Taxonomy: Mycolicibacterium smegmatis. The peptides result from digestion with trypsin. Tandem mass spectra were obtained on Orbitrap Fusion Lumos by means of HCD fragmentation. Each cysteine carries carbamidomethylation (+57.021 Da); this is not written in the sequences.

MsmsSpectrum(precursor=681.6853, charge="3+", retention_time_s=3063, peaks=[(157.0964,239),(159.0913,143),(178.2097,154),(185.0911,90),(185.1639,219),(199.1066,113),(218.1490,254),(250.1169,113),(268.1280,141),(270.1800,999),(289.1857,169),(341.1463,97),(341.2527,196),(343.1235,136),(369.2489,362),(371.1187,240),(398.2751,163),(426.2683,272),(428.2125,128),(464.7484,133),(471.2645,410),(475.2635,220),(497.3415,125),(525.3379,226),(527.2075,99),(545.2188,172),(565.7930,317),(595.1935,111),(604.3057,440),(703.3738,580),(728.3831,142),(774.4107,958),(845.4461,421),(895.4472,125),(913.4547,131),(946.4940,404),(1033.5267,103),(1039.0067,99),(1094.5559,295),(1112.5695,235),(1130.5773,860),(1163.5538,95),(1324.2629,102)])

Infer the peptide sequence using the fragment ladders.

Precursor m/z 681.6853, charge 3+, neutral mass 2042.034 Da.

The y ions, taken from the C-terminus, build up from water plus a proton (19.018):
y2 218.1490: +199.1312 = possibly A + K
y3 289.1857: +71.0367 = A
y4 475.2635: +186.0778 = W
y5 604.3057: +129.0422 = E
y6 703.3738: +99.0681 = V
y7 774.4107: +71.0369 = A
y8 845.4461: +71.0354 = A
y9 946.4940: +101.0479 = T
y10 1033.5267: +87.0327 = S
y11 1130.5773: +97.0506 = P
Gap from the last y ion to MH+: 912.46 = a gap that this step does not resolve

From a start of one proton (1.007), the b ions read from the N-terminal end:
b ion 157.0964: +156.0891 = possibly R, or G + V
b ion 270.1800: +113.0836 = L/I
b ion 369.2489: +99.0689 = V
b ion 426.2683: +57.0194 = G
b ion 525.3379: +99.0696 = V
b ion 913.4547: +388.1168 = a gap that this step does not resolve

The steps fix <156.0891>LVGV<388.1168>PSTAAVEWA<199.1312>, where a mass stands for residues that they leave open. L is written for L/I.

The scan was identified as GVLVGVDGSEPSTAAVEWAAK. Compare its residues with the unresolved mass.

156.0891: GV, 156.090 by calculation
388.1168: DGSE, 388.123 by calculation
199.1312: AK, 199.132 by calculation
Total: 2042.032 Da calculated, 2042.034 Da from the precursor.

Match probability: 99%
Explained peaks: 270.18 [b3], 774.41 [y7], 1130.58 [y11], 703.37 [y6], 604.31 [y5], 845.45 [y8], 946.49 [y9], 369.25 [b4], 565.79 [y11^2], 426.27 [b5], 218.15 [y2], 157.10 [b2], 1112.57 [y11-H2O], 525.34 [b6], 475.26 [y4], 341.25 [a4], 289.19 [y3], 398.28 [a5], 159.09 [imm(W)], 464.75 [y9-H2O^2], 913.45 [b10], 428.21 [int. PSTAA], 895.45 [b10-H2O], 497.34 [a6], 1033.53 [y10], 185.09 [int. PS]